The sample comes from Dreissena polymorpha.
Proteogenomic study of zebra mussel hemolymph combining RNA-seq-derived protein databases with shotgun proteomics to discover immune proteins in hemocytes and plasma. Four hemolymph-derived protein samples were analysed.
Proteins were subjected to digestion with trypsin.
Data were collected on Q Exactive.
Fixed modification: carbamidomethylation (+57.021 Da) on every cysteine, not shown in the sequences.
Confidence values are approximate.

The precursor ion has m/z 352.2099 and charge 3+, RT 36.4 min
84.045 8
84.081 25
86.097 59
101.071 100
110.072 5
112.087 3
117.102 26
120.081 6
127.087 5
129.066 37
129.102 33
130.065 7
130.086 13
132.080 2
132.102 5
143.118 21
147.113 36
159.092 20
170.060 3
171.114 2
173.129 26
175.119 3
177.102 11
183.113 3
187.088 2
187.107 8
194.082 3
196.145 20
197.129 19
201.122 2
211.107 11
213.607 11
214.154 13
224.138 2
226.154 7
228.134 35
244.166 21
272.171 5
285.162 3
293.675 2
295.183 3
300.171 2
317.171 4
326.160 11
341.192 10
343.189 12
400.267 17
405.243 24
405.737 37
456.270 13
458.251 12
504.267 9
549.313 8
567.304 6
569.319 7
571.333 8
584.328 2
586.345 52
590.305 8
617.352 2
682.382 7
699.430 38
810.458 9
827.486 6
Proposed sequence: GAVQIWRPK, probability 99%
Molecular formula: C49H79N15O11
Monoisotopic mass: 1053.6083 Da
Precursor error: -0.5 ppm
Bond coverage: 7 of 8
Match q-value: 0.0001
Protein match: PDZ and LIM domain protein Zasp (DPMN_030917, A0A9D4RIS3)
Location: 92-100
Organism: Dreissena polymorpha
Observed mass: 1053.608 Da
Peak assignments: 147.113 y1+, 244.166 y2+, 400.267 y3+, 586.345 y4+, 293.675 y4++, 699.430 y5+, 827.486 y6+, 129.066 b2+, 228.134 b3+, 129.102 y1-H2O+, 130.086 y1-NH3+, 226.154 y2-H2O+, 569.319 y4-NH3+, 285.162 y4-NH3++, 810.458 y6-NH3+, 405.737 y6-NH3++, 101.071 a2+, 143.118 AV-CO internal, 171.114 AV internal, 300.171 IW internal, 343.189 WR internal, 456.270 IWR internal, 584.328 QIWR internal, 84.045 imm Q-NH3, 84.081 imm K-NH3, 86.097 imm L/I, 112.087 imm R-NH3, 159.092 imm W